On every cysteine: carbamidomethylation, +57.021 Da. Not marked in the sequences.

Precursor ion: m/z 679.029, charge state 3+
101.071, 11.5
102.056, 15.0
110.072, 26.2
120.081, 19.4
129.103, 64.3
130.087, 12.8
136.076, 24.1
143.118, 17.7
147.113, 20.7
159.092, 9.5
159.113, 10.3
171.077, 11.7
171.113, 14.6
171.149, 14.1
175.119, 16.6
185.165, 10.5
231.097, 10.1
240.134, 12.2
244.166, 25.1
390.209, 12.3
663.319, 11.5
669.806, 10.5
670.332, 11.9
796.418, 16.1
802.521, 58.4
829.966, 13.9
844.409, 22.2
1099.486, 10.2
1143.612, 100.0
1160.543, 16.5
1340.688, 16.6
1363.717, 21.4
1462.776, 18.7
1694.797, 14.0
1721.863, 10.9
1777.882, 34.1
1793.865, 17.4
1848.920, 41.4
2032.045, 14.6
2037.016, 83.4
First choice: TEEKQDSVSSAAPLLFGKK
Confidence: about even, 60%
Matched peaks:
* 101.071 = imm(Q)
* 102.056 = imm(E)
* 120.081 = imm(F)
* 129.103 = y1-H2O
* 130.087 = y1-NH3
* 147.113 = y1
* 231.097 = b2
* 802.521 = y7
* 829.966 = y16-NH3++

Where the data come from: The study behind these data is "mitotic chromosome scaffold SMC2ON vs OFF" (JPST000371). Sample from Gallus gallus. Experimental condition: material: mitotic chromosome scaffold; silac mix: SMC2 on versus SMC2 off. Protein digestion was performed with trypsin. Mass spectrometer used: LTQ Orbitrap Velos.